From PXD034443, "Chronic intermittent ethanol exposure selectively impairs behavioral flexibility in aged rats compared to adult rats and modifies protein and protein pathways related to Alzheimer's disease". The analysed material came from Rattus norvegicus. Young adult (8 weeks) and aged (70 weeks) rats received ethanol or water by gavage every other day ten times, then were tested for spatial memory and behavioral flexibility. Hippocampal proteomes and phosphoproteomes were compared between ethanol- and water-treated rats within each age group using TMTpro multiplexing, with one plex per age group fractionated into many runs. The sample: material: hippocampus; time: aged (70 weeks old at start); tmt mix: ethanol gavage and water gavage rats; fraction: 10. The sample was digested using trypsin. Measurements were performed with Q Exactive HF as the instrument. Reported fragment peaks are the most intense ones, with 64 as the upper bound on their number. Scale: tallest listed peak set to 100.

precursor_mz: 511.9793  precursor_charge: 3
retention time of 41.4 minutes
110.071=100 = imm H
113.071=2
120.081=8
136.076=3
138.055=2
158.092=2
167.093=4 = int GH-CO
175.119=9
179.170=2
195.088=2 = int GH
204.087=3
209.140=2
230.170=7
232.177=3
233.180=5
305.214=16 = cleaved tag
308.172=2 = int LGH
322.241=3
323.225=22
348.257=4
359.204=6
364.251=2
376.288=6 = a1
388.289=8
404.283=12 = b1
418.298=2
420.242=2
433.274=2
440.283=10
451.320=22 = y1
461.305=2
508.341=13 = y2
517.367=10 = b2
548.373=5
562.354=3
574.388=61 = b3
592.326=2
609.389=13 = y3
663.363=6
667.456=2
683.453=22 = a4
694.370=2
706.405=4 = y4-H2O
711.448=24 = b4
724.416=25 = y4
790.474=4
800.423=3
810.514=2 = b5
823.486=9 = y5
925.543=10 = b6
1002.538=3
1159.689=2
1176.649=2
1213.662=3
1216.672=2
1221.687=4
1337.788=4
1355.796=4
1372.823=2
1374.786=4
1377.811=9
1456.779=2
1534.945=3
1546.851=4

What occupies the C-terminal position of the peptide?
That is lysine (K).

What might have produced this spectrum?
[+304.2071]-VLGHVDTGK[+304.2071]
P(correct): 99%